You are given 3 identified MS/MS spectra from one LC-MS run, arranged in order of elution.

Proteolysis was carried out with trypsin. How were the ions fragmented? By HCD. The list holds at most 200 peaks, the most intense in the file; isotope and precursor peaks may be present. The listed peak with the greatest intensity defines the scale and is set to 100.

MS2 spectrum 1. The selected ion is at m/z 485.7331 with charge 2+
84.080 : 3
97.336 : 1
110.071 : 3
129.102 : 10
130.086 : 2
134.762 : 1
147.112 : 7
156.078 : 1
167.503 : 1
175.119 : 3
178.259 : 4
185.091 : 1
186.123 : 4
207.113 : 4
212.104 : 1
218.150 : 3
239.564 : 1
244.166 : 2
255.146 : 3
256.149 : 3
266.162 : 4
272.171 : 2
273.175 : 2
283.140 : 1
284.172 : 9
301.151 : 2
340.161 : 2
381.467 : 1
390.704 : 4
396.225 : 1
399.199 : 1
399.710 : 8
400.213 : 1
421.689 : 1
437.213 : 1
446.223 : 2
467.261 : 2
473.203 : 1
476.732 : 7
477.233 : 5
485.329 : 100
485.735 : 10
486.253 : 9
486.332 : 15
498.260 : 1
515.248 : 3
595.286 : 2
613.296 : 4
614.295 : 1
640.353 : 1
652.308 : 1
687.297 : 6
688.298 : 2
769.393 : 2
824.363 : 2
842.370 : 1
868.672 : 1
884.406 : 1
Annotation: Imm-K-NH3 = 84.080 | Imm-H = 110.071 | y1-H2O = 129.102 | y1-NH3 = 130.086 | y1 = 147.112 | internal-GK = 186.123 | y2-H2O = 266.162 | y2 = 284.172 | internal-DGK = 301.151 | b4-H2O = 340.161 | y7-H2O^2 = 390.704 | y3 = 399.199 | y7^2 = 399.710 | y7^2 M+1 = 400.213 | b5 = 473.203 | precursor-H2O^2 = 476.732 | precursor-H2O^2 M+1 = 477.233 | precursor^2 = 485.735 | y4 = 498.260 | y5-H2O = 595.286 | y5 = 613.296 | y5 M+1 = 614.295 | b7 = 687.297 | b7 M+1 = 688.298 | b8 = 824.363
Rank 1: GDGKDVDHK (prob. 99%)
Calculated mass: 969.4516 Da; Explained intensity: 37%; Backbone bonds with an ion: 6 of 8; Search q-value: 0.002

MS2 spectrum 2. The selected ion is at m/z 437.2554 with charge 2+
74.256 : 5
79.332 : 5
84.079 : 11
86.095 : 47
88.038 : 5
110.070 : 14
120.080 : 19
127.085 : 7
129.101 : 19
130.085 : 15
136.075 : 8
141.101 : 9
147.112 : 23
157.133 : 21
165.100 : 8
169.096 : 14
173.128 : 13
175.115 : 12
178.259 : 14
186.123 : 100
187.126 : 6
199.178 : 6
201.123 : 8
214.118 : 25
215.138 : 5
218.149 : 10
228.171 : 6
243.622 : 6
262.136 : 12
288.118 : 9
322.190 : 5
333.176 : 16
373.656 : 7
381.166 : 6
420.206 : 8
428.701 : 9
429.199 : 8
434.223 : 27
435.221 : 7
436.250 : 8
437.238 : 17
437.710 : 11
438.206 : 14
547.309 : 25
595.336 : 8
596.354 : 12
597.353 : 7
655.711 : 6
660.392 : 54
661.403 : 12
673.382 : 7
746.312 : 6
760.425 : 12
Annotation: Imm-K-NH3 = 84.079 | Imm-L/I = 86.095 | Imm-D = 88.038 | y1-H2O = 129.101 | y1-NH3 = 130.085 | y1 = 147.112 | a2 = 186.123 | a2 M+1 = 187.126 | b2 = 214.118 | internal-LT = 215.138 | y2 = 262.136 | internal-TAD = 288.118 | y6-NH3^2 = 322.190 | y3 = 333.176 | y4 = 434.223 | y5 = 547.309 | b6-NH3 = 595.336 | y6 = 660.392
Rank 1: NVLLTADK (prob. 99%)
Calculated mass: 872.4967 Da; Explained intensity: 55%; Backbone bonds with an ion: 6 of 7; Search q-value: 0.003

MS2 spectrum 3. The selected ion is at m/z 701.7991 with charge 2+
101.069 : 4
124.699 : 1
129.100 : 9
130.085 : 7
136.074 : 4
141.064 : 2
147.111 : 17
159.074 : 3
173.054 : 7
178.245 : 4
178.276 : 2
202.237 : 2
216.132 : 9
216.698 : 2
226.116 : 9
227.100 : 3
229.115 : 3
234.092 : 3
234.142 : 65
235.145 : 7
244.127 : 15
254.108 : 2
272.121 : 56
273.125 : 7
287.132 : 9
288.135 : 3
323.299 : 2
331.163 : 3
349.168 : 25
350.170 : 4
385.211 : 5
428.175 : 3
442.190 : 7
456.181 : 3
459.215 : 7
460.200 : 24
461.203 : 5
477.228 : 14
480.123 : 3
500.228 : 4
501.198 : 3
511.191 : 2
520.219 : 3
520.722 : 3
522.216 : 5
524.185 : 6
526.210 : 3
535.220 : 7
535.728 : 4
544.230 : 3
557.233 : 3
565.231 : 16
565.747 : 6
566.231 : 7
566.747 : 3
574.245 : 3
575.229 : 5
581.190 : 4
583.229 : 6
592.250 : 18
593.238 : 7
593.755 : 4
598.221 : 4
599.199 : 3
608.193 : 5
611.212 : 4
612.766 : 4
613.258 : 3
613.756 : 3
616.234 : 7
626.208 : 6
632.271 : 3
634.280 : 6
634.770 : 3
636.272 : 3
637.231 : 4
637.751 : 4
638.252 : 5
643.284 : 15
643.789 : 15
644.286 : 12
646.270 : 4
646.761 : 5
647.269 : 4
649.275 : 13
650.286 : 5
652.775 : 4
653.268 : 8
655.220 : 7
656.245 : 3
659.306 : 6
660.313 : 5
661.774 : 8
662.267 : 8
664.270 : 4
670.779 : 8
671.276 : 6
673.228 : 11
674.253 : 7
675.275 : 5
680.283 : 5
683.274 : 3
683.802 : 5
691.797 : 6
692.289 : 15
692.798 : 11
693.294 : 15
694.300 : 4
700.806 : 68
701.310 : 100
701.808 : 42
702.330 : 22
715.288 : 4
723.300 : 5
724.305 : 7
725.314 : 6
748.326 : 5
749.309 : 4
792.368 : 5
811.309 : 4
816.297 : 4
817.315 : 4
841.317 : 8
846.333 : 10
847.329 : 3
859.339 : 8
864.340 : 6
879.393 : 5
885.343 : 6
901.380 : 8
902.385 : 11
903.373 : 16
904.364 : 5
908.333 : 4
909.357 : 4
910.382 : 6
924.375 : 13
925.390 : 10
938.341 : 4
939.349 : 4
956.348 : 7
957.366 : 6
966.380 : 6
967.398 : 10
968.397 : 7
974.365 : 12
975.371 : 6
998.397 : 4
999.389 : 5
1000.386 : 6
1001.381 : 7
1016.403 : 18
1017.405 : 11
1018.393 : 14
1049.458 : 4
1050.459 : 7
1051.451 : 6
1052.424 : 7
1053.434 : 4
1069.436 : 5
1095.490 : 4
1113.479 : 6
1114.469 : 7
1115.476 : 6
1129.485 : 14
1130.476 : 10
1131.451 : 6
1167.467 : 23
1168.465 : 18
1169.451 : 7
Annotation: Imm-Q = 101.069 | y1-H2O = 129.100 | y1-NH3 = 130.085 | y1 = 147.111 | b2 = 173.054 | y2-H2O = 216.132 | y2 = 234.142 | y2 M+1 = 235.145 | a3 = 244.127 | b3-H2O = 254.108 | b3 = 272.121 | b3 M+1 = 273.125 | y3-H2O = 331.163 | y3 = 349.168 | y3 M+1 = 350.170 | b4 = 385.211 | y4-H2O = 459.215 | y4-NH3 = 460.200 | y4-NH3 M+1 = 461.203 | y4 = 477.228 | b5 = 524.185 | y10-H2O^2 = 557.233 | y5-H2O = 574.245 | y5-NH3 = 575.229 | y5 = 592.250 | b6 = 611.212 | y6-H2O = 675.275 | b7-H2O = 692.289 | y7 = 792.368 | y8 = 879.393 | b9-H2O = 908.333 | y9-H2O = 1000.386 | y9-H2O M+1 = 1001.381 | y9 = 1018.393 | y10-H2O = 1113.479 | y10 = 1131.451 | b11 = 1169.451
Rank 1: DGVLDSVTDQDSK + an aluminium ion in place of three protons (+23.958 Da) (site open) (prob. 90%)